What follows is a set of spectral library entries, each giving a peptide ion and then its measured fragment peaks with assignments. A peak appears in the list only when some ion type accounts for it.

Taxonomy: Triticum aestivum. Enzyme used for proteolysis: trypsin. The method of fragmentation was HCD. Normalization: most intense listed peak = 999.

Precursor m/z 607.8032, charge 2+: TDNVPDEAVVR
158.092 15 y1-NH3
175.119 111 y1
186.124 153 internal NV-CO
189.088 45 a2
213.087 16 internal PD
214.119 43 internal NV
217.082 229 b2
230.077 34 internal DN
257.162 24 y2-NH3
274.188 24 y2
303.130 21 a3
313.115 32 b3-H2O
331.125 308 b3
342.130 16 internal PDE
393.214 38 y7++
402.200 79 a4
430.195 39 b4
444.294 60 y4
512.235 36 internal PDEAV
555.323 10 y5-H2O
573.337 219 y5
611.302 18 internal PDEAVV
688.362 63 y6
768.394 22 y7-NH3
785.416 999 y7
884.485 45 y8
998.531 53 y9
Conf.: 99%

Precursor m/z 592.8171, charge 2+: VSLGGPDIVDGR
112.087 40 imm. R-NH3
158.093 62 y1-NH3
159.114 170 a2
169.097 79 b2-H2O
175.119 231 y1
187.108 229 b2
228.137 74 internal LGG
232.141 481 y2
258.147 85 internal SLG
270.111 49 internal GPD
282.185 66 b3-H2O
315.169 40 internal SLGG
326.173 47 internal PDI
327.131 48 internal GGPD
347.169 105 y3
386.203 211 y7++
446.237 222 y4
559.323 265 y5
674.349 120 y6
771.401 284 y7
828.424 315 y8
885.444 999 y9
998.528 211 y10
1085.560 151 y11
Conf.: 99%

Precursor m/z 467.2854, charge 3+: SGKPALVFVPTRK
112.087 30 imm. R-NH3
120.081 999 imm. F
129.103 372 y1-H2O
130.087 67 y1-NH3
141.103 32 internal PA-CO
147.113 123 y1
169.098 81 internal PA
171.113 39 internal PT-CO
185.165 148 internal LV-CO
186.125 39 internal GK
199.109 43 internal PT
213.161 40 internal LV
226.155 24 internal KP
251.161 167 y4++
255.145 26 b3-H2O
282.182 105 internal PAL
286.187 22 y2-NH3
303.216 24 y2
355.211 37 internal PTR
381.250 61 internal PALV
404.263 37 y3
441.248 40 b5
484.287 46 y4-NH3
501.316 714 y4
554.333 222 b6
600.383 127 y5
653.400 263 b7
747.453 201 y6
800.470 154 b8
846.516 44 y7
Conf.: 99%